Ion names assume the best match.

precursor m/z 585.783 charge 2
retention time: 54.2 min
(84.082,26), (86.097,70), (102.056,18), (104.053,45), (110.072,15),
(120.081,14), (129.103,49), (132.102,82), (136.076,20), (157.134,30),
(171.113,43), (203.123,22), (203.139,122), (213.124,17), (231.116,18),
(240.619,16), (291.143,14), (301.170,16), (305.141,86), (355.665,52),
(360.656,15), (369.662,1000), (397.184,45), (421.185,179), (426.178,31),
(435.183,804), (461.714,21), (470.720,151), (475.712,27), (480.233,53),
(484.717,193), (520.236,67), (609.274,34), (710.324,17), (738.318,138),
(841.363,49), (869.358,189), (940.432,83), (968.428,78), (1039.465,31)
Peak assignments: 132.102 (y1 +L), 203.139 (y2 +A), 480.233 (b4), 609.274 (b5 +E), 305.141 (b5++), 738.318 (b6 +E), 369.662 (b6++), 869.358 (b7 +M), 435.183 (b7++), 968.428 (b8 +V), 484.717 (b8++), 1039.465 (b9 +A), 520.236 (b9++), 360.656 (b6-H2O++), 426.178 (b7-H2O++), 475.712 (b8-H2O++), 710.324 (a6), 841.363 (a7), 940.432 (a8), 171.113 (int(VA)), 203.123 (int(MV-CO)), 231.116 (int(MV)), 86.097 (imm. L/I), 102.056 (imm. E), 104.053 (imm. M), 110.072 (imm. H)
ID: REGHEEMVAL (almost certain)
Modified residues: none; Molecular formula: C48H79N15O17S; Calculated monoisotopic mass: 1169.5499 Da; Matched intensity: 84%; Bonds covered: 6 of 9; Neutral mass: 1169.551 Da

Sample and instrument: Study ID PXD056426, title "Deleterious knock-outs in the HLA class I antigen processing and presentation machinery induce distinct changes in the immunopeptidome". Sampled organism(s): Homo sapiens. Sample details: strain: HAP1; material: cultured cells; extract: HLA class I immunopeptides (W6/32 immunoprecipitation). A protease was not used on the sample before the peptides were measured. Instrument and fragmentation method: Q Exactive HF, HCD.